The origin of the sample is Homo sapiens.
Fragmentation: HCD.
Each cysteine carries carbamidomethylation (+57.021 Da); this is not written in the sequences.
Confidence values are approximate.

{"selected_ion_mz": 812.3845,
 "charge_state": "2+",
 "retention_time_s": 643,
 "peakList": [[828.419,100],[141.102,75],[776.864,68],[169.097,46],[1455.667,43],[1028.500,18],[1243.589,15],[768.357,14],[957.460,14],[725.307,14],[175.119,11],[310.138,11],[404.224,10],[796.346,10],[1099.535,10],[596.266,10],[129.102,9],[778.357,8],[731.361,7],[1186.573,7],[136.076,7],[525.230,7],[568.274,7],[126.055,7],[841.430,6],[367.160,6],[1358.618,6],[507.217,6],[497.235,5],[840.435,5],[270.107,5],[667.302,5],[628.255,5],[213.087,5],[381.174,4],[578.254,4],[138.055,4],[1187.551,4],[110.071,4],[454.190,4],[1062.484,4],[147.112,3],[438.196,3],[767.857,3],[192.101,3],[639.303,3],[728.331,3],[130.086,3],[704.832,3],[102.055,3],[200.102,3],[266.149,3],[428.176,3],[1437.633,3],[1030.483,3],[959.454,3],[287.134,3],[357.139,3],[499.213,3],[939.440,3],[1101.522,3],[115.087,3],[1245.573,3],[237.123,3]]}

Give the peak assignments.
175.119 (y(1)), 404.224 (y(4)), 731.361 (y(7)), 828.419 (y(8)), 957.460 (y(9)), 1028.500 (y(10)), 1099.535 (y(11)), 1186.573 (y(12)), 1243.589 (y(13)), 1358.618 (y(14)), 1455.667 (y(15)), 728.331 (y(15)++), 776.864 (y(16)++), 169.097 (b(2)), 266.149 (b(3)), 381.174 (b(4)), 438.196 (b(5)), 525.230 (b(6)), 596.266 (b(7)), 667.302 (b(8)), 796.346 (b(9)), 767.857 (y(16)-H2O++), 768.357 (y(16)-NH3++), 507.217 (b(6)-H2O), 578.254 (b(7)-H2O), 141.102 (a(2)), 497.235 (a(6)), 568.274 (a(7)), 213.087 (int PN(deam)), 270.107 (int PN(deam)G), 287.134 (int GSAA), 310.138 (int PPN(deam)), 357.139 (int PN(deam)GS), 367.160 (int PPN(deam)G), 428.176 (int PN(deam)GSA), 454.190 (int PPN(deam)GS), 499.213 (int PN(deam)GSAA), 102.055 (immonium E)

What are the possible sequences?
APPN(deam)GSAAEPPTEAASR, 99%